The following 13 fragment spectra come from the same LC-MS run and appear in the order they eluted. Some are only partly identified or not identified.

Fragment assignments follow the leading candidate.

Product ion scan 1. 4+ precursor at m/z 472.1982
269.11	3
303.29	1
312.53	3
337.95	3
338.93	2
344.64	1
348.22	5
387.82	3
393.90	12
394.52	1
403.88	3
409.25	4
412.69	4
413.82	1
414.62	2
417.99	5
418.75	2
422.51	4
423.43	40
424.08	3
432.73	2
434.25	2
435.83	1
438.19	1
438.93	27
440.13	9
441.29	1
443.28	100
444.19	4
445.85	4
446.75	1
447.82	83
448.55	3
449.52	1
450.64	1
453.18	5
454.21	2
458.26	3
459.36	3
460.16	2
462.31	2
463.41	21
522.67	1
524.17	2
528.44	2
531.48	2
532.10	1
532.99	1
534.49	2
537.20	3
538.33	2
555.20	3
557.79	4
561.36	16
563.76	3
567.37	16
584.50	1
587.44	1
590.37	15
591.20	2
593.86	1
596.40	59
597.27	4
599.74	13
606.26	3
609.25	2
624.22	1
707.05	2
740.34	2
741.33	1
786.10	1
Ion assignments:
- y4, 537.20
- y10²⁺, 590.37
- y14³⁺, 567.37
- b4, 453.18
- y14-H2O³⁺, 561.36
- y10³⁺ or b7-H2O²⁺, 393.90
- b10²⁺ or y15³⁺, 596.40
- precursor-H3PO4⁴⁺, 447.82
Assignment: VSEHSS(ph)PEEEASPHQR - likely; VSEHS(ph)SPEEEASPHQR - long shot; VS(ph)EHSSPEEEASPHQR - long shot
Same sequence; the site is what is uncertain.

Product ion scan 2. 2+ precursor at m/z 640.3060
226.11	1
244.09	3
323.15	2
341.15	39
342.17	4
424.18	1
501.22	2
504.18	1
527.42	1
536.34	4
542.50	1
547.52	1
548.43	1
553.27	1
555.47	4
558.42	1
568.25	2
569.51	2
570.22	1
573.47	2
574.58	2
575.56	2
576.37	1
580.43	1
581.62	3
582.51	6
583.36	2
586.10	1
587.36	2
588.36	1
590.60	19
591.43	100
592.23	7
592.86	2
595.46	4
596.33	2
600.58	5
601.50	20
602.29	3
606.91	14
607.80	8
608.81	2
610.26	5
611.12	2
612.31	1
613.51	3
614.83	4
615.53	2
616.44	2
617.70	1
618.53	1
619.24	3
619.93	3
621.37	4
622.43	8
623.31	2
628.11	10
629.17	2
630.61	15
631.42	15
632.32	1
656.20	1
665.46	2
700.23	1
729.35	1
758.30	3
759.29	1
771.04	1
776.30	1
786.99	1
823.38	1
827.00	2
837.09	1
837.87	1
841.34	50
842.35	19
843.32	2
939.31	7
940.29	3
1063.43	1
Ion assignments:
- y2, 244.09
- y3, 341.15
- y9²⁺, 555.47
- b7, 758.30
- b8, 939.31
- y3-H2O, 323.15
- b8-H3PO4, 841.34
- precursor-H3PO4²⁺, 591.43
- precursor-H2O²⁺, 631.42
- b7 M+1, 759.29
- b8-H3PO4 M+1, 842.35
- b8 M+1, 940.29
Assignment: AVNSTRET(ph)PPK - near certain

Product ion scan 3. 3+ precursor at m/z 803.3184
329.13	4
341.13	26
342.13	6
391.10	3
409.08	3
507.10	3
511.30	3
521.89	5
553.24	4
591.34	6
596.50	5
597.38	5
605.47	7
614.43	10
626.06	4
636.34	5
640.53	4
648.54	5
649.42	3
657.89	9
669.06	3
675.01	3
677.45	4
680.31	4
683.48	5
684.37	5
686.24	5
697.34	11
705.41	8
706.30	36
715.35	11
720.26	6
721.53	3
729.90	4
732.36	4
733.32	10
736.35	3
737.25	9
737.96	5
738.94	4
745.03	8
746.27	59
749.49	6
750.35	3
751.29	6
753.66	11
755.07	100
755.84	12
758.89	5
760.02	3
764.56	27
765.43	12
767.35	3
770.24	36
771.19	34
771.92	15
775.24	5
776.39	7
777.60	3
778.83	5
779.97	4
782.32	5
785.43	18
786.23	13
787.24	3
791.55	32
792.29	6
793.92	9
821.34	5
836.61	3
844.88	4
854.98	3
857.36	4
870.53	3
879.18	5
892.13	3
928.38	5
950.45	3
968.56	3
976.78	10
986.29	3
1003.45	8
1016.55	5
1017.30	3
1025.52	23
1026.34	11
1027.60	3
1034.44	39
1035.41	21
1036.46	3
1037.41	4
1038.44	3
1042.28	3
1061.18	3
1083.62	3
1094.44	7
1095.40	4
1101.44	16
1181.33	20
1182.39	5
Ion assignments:
- y3, 341.13
- y5, 553.24
- y6, 720.26
- y7, 821.34
- y8, 950.45
- y9, 1037.41
- y10, 1094.44
- y11, 1181.33
- b12²⁺, 614.43
- b13²⁺, 657.89
- b19²⁺, 976.78
- b20²⁺, 1034.44
- b16-H2O²⁺, 785.43
- b20-H2O²⁺ or b10-NH3, 1025.52
- y9 M+1, 1038.44
- y10 M+1, 1095.40
- y11 M+1, 1182.39
Assignment: TGSEHNGPM(ox)DGQSGSETS(ph)PDPPK - very likely

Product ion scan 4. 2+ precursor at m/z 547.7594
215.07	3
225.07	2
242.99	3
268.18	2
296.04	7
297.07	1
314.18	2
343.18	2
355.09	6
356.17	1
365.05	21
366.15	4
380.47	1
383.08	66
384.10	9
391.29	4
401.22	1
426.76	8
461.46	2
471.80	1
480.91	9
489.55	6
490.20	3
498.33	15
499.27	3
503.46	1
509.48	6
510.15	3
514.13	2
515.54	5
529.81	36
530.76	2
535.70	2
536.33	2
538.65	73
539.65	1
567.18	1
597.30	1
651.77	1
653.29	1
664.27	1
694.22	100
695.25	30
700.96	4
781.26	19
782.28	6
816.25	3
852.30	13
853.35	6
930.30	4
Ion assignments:
- y3, 343.18
- y4, 510.15
- y6, 694.22
- y7, 781.26
- y7²⁺, 391.29
- y8, 852.30
- y8²⁺, 426.76
- b2, 242.99
- b3-H2O, 296.04
- b4-H2O, 383.08
- b9-H2O, 930.30
- a2, 215.07
- precursor-H2O²⁺, 538.65
- b4-H2O M+1, 384.10
- y6 M+1, 695.25
- y7 M+1, 782.28
- y8 M+1, 853.35
Assignment: EIASPSS(ph)PVK - very likely

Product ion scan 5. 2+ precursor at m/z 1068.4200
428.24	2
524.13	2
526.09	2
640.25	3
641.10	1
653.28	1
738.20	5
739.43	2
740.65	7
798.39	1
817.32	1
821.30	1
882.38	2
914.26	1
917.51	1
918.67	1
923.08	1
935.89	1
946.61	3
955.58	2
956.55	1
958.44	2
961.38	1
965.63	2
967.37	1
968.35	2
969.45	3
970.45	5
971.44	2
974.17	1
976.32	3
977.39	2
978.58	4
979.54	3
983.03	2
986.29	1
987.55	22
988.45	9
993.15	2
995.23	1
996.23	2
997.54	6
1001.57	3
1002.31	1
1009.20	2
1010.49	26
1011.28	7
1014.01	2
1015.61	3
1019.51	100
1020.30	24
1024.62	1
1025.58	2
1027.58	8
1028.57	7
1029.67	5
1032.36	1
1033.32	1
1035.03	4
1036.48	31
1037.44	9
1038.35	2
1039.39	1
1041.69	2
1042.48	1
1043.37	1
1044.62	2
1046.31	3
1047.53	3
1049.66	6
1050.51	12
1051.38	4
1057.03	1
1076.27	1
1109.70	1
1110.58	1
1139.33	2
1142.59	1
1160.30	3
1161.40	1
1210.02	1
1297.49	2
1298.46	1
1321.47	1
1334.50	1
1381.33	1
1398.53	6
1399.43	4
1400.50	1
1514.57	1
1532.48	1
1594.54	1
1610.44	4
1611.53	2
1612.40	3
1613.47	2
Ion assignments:
- y4, 524.13
- y7, 976.32
- y8, 1139.33
- y11, 1398.53
- b6, 738.20
- b9, 997.54
- b10, 1160.30
- b13, 1612.40
- b4-H3PO4, 428.24
- b6-H3PO4, 640.25
- b13-H3PO4, 1514.57
- precursor-H3PO4²⁺, 1019.51
- b6-H3PO4 M+1, 641.10
- b10 M+1, 1161.40
- y11 M+1, 1399.43
- b13 M+1, 1613.47
Assignment: TTRS(ph)PDTSAYC(cam)YETM(ox)EK - very likely

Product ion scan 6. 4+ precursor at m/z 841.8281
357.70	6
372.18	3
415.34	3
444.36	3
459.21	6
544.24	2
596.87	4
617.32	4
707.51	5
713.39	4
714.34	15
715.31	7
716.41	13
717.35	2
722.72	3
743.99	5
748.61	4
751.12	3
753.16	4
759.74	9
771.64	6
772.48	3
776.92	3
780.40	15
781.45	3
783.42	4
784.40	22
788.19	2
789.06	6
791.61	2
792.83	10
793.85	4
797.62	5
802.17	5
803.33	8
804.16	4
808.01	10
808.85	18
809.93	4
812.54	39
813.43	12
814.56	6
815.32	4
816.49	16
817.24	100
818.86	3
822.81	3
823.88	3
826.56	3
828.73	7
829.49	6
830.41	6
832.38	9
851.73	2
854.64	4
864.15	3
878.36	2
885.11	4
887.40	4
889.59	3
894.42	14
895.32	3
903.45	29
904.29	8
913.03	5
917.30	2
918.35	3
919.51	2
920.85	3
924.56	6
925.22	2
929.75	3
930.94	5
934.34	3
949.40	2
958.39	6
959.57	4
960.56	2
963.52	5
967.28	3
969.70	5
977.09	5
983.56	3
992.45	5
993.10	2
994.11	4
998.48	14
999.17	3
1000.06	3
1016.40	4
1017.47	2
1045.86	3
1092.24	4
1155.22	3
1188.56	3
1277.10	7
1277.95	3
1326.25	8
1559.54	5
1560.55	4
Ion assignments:
- y3, 372.18
- y4, 459.21
- y6, 617.32
- y7, 714.34
- b9, 887.40
- b14²⁺, 716.41
- b15²⁺, 780.40
- y8-NH3, 812.54
- y16-H2O²⁺, 894.42
- b10-H2O, 998.48
- y16²⁺ or b17-H2O²⁺, 903.45
- precursor-H3PO4⁴⁺, 817.24
- y7 M+1, 715.31
- y8-NH3 M+1, 813.43
Assignment: ELVGDTGSQEGDNEQPS(ph)GS(ph)ETEEDPSASPQK - toss-up; ELVGDTGSQEGDNEQPS(ph)GSET(ph)EEDPSASPQK - long shot; ELVGDTGSQEGDNEQPSGS(ph)ET(ph)EEDPSASPQK - long shot
Same sequence; the site is what is uncertain.

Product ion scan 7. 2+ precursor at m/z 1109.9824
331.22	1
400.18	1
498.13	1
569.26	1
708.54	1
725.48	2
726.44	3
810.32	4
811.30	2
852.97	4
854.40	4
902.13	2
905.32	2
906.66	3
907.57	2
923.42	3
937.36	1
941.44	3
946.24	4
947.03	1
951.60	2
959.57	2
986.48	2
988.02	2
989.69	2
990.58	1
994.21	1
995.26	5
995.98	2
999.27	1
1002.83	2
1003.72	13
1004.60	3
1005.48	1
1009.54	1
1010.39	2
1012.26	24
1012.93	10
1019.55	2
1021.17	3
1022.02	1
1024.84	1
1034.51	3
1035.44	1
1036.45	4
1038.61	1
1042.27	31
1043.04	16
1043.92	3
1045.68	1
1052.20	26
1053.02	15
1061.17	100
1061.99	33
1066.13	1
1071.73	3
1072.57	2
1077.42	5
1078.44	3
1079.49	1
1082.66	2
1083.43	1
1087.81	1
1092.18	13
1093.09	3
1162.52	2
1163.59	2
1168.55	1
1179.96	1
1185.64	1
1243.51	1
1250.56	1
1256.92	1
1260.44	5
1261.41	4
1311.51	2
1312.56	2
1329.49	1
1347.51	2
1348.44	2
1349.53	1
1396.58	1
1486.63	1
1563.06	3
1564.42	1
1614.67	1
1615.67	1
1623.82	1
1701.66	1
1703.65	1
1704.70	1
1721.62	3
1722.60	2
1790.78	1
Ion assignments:
- y7, 810.32
- y9, 1034.51
- y11, 1260.44
- y18²⁺, 951.60
- y19²⁺, 995.26
- b17, 1721.62
- y11-H3PO4, 1162.52
- y19-H3PO4²⁺, 946.24
- b9-H2O, 854.40
- b10-H2O, 941.44
- b14-H3PO4, 1311.51
- b17-H3PO4, 1623.82
- b18-H3PO4, 1790.78
- precursor-H3PO4²⁺, 1061.17
- y7 M+1, 811.30
- y9 M+1, 1035.44
- y11-H3PO4 M+1, 1163.59
- y11 M+1, 1261.41
- b17 M+1, 1722.60
Assignment: TESVTSGPLSPEGS(ph)PSKS(ph)PSK - likely; TESVTSGPLSPEGSPS(ph)KS(ph)PSK - long shot; TESVTSGPLSPEGS(ph)PSKSPS(ph)K - long shot
Same sequence; the site is what is uncertain.

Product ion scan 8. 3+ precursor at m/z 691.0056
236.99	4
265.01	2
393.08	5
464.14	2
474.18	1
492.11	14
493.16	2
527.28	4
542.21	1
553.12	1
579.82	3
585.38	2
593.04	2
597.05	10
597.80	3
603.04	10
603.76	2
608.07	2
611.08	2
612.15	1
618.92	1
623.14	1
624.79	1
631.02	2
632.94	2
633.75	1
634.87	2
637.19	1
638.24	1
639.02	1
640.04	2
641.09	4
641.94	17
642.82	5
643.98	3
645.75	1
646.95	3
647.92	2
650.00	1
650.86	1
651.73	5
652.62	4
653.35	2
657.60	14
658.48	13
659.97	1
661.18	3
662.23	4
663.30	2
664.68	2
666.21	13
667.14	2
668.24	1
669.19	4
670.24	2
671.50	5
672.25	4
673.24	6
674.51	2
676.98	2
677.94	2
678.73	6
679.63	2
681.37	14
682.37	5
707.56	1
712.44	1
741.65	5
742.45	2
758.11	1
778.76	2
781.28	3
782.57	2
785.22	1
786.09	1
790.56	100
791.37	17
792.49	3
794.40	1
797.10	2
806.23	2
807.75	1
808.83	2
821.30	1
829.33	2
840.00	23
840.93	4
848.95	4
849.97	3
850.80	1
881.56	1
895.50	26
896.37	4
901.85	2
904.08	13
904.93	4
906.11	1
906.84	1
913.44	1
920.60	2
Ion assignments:
- y11²⁺, 579.82
- y15²⁺, 790.56
- y16²⁺, 840.00
- y17²⁺, 904.08
- y17³⁺, 603.04
- y18³⁺, 657.60
- b3, 393.08
- b4, 492.11
- b12²⁺, 673.24
- y17-H2O³⁺, 597.05
- a2, 236.99
- b4 M+1, 493.16
Assignment: TYQVPPVQPAS(ph)PGSHNALK - likely; TYQVPPVQPASPGS(ph)HNALK - long shot
Same sequence; the site is what is uncertain.

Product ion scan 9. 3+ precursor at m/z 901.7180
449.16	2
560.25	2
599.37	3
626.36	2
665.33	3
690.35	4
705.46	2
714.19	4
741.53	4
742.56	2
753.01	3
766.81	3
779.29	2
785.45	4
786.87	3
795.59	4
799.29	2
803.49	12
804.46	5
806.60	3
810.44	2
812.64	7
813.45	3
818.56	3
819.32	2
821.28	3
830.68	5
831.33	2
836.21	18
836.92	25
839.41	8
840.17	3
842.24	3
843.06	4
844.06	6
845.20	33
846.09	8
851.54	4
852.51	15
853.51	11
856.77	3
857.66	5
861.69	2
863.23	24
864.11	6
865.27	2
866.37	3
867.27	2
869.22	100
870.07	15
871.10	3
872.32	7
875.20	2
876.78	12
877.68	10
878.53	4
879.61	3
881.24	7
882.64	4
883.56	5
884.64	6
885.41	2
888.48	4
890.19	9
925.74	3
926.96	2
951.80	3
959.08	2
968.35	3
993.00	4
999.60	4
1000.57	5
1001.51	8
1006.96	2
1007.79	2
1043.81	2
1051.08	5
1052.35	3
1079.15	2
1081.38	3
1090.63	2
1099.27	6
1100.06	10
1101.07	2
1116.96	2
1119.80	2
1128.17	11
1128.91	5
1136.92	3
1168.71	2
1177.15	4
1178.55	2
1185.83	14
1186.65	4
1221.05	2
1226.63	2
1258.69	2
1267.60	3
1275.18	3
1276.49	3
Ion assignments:
- y8, 690.35
- y9, 803.49
- y11, 999.60
- b15-H3PO4²⁺, 852.51
- precursor-H3PO4³⁺, 869.22
- y9 M+1, 804.46
Assignment: GPPDFS(ph)S(ph)DEEREPTPVLGSGASVGR - toss-up; GPPDFS(ph)SDEEREPT(ph)PVLGSGASVGR - long shot; GPPDFSS(ph)DEEREPT(ph)PVLGSGASVGR - long shot
Same sequence; the site is what is uncertain.

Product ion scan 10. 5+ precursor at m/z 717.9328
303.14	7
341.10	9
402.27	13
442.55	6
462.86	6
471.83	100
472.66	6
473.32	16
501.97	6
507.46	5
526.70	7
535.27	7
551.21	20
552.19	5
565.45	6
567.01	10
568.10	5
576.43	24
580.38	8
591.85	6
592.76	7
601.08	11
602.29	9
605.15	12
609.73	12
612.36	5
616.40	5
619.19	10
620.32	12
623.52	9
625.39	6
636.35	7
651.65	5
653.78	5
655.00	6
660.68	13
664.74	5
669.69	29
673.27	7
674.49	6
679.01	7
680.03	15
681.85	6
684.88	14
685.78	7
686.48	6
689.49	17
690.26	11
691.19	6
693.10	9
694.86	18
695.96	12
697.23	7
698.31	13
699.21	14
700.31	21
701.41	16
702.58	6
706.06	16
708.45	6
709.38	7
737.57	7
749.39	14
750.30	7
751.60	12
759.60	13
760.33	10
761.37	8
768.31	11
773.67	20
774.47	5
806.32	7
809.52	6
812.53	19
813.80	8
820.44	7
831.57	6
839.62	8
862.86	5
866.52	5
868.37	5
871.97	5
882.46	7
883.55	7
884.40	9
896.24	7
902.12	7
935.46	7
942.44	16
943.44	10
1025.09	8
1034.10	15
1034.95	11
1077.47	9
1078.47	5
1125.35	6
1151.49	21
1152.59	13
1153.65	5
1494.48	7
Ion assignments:
- y2, 303.14
- y3, 402.27
- y4, 473.32
- y8, 942.44
- y8²⁺, 471.83
- y13²⁺, 749.39
- y14²⁺, 813.80
- y18²⁺, 1034.10
- b6, 551.21
- b9, 884.40
- b12, 1151.49
- y13-H3PO4²⁺, 700.31
- y18-H2O²⁺, 1025.09
- precursor-H3PO4⁵⁺, 698.31
- b6 M+1, 552.19
- y8 M+1, 943.44
- b12 M+1, 1152.59
Assignment: GPSPLVTMTPAVPAVTPVDEESS(ph)DGEPDQEAVQR - toss-up; GPSPLVTMTPAVPAVTPVDEES(ph)SDGEPDQEAVQR - long shot; GPSPLVTMTPAVPAVT(ph)PVDEESSDGEPDQEAVQR - long shot
Same sequence; the site is what is uncertain.

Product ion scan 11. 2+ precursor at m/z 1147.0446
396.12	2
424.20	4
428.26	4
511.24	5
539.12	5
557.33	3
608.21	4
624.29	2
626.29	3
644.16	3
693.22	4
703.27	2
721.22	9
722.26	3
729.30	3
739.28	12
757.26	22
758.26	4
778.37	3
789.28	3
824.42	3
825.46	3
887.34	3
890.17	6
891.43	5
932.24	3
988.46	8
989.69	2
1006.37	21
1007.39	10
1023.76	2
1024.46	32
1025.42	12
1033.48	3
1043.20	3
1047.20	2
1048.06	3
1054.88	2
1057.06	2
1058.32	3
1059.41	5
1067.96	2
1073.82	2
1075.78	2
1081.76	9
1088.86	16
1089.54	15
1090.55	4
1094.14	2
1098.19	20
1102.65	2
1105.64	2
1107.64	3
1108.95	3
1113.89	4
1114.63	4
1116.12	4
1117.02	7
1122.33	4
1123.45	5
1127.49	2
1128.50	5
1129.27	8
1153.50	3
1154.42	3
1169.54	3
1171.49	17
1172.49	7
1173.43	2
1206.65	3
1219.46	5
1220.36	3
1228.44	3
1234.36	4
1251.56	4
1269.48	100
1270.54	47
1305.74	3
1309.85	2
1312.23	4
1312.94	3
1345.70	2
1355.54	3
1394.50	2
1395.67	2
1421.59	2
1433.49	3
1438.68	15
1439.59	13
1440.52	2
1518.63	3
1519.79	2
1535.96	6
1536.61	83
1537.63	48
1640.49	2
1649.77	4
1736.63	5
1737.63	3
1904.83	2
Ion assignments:
- y7, 887.34
- y8, 988.46
- y9, 1059.41
- y10, 1172.49
- y11, 1269.48
- y13, 1439.59
- y14, 1536.61
- y15, 1649.77
- b6, 557.33
- b7, 644.16
- b8, 757.26
- b11, 1024.46
- b14, 1305.74
- b19, 1904.83
- y6-NH3, 703.27
- y7-H3PO4, 789.28
- y11-H3PO4, 1171.49
- y11-H2O, 1251.56
- y13-H2O, 1421.59
- y14-H3PO4, 1438.68
- y14-H2O, 1518.63
- y21-H3PO4²⁺, 1033.48
- b5-H2O, 424.20
- b6-H2O, 539.12
- b8-H2O, 739.28
- b11-H2O, 1006.37
- a8, 729.30
- a13, 1206.65
- precursor-H3PO4²⁺, 1098.19
- b8 M+1, 758.26
- b11-H2O M+1, 1007.39
- b11 M+1, 1025.42
- y10 M+1, 1173.43
- y11 M+1, 1270.54
- y13 M+1, 1440.52
- y14-H2O M+1, 1519.79
- y14 M+1, 1537.63
Assignment: EAGALDSLPGIPLATS(ph)SEDLEK - toss-up; EAGALDSLPGIPLATSS(ph)EDLEK - long shot
Same sequence; the site is what is uncertain.

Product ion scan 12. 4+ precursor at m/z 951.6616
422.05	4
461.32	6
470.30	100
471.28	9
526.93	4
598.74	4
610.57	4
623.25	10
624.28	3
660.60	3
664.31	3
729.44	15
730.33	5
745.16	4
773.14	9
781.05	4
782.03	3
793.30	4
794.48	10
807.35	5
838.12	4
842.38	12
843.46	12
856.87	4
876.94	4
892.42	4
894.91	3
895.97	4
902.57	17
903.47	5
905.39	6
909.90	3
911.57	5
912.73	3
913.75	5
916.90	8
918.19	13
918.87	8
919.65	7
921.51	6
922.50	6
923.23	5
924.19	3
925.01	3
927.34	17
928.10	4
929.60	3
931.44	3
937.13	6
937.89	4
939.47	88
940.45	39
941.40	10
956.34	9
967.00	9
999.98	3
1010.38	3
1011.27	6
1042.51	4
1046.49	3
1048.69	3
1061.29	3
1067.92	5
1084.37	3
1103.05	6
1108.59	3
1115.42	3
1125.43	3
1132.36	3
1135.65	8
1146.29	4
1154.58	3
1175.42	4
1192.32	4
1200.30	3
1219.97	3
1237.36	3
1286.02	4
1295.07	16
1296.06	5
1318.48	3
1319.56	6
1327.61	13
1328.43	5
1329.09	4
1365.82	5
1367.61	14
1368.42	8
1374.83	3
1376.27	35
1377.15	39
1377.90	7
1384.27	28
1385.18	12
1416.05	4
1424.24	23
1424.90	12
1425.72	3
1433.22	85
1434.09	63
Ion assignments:
- y8, 842.38
- y9, 939.47
- y9²⁺, 470.30
- b24²⁺, 1295.07
- b25²⁺, 1376.27
- b26²⁺, 1433.22
- y9-H2O, 921.51
- b25-H3PO4²⁺, 1327.61
- b25-H2O²⁺, 1367.61
- b26-H3PO4²⁺, 1384.27
- precursor-H3PO4⁴⁺, 927.34
- y9 M+1, 940.45
Assignment: GHDLS(ph)PLASDILTNTS(ph)GSMDEGDDYLPPTTPAVEK - long shot; GHDLS(ph)PLASDILTNTSGS(ph)MDEGDDYLPPTTPAVEK - long shot; GHDLS(ph)PLAS(ph)DILTNTSGSMDEGDDYLPPTTPAVEK - long shot; GHDLS(ph)PLASDILTNT(ph)SGSMDEGDDYLPPTTPAVEK - long shot
Same sequence; the site is what is uncertain.

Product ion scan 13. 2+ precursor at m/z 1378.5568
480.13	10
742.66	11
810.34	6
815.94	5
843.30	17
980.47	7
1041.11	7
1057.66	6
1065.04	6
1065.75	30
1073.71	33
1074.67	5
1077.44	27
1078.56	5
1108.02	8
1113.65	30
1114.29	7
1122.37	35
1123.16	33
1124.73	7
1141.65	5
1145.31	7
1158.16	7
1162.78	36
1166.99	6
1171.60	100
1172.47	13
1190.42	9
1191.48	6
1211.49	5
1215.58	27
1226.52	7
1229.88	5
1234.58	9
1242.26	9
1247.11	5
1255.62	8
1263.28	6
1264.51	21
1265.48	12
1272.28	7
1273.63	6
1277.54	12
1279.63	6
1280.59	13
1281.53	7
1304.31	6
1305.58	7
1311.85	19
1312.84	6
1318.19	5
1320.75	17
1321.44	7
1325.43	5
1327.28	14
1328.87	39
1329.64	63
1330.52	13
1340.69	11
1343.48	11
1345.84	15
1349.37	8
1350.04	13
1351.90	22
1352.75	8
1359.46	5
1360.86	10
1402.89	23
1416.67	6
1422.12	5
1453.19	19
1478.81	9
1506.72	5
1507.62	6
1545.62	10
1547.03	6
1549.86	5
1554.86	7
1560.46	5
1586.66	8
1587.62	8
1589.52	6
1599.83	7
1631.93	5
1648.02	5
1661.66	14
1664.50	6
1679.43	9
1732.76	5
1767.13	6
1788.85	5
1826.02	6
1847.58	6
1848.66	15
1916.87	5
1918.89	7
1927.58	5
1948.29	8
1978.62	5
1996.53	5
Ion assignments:
- y7, 843.30
- y9, 1077.44
- y10, 1190.42
- y11, 1277.54
- y13, 1506.72
- y18²⁺, 1057.66
- y20²⁺, 1171.60
- y21²⁺, 1264.51
- b6, 742.66
- y4-H2O, 480.13
- y15-H2O, 1732.76
- y17-H3PO4, 1916.87
- y20-H2O²⁺, 1162.78
- y21-H3PO4²⁺, 1215.58
- y21-H2O²⁺, 1255.62
- y22-H3PO4²⁺, 1272.28
- b14-H2O, 1661.66
- precursor-H3PO4²⁺, 1329.64
- y9 M+1, 1078.56
- y10 M+1, 1191.48
- y13 M+1, 1507.62
Assignment: DLWPMVS(ph)PEDTQSLSFSEES(ph)PSK - toss-up; DLWPMVSPEDT(ph)QSLSFSEES(ph)PSK - long shot; DLWPMVS(ph)PEDTQSLSFSEESPS(ph)K - long shot; DLWPMVS(ph)PEDTQSLSFS(ph)EESPSK - long shot
Same sequence; the site is what is uncertain.

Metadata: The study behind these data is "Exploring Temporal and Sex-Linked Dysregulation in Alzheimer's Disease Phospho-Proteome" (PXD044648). The sample originates from Mus musculus. Global hippocampal phosphoproteome profiling of the 5XFAD familial Alzheimer's disease mouse model versus wild-type mice across three ages (three, six and nine months) with equal numbers of males and females. These runs belong to the nine-month time point. Hippocampus lysed in 2% SDS with protease/phosphatase inhibitors, FASP digestion with LysC/trypsin, C18 desalting, TiO2 phosphopeptide enrichment; 300 ng injected, randomized; NanoAcquity UPLC with Orbitrap Elite LC-MS/MS. Sample details: material: hippocampus; time: 9 months of age; extract: TiO2-enriched phosphopeptides. Digest: trypsin. Which instrument and fragmentation? LTQ Orbitrap Elite and CID. The fragment scans are low resolution (about ±0.5 m/z).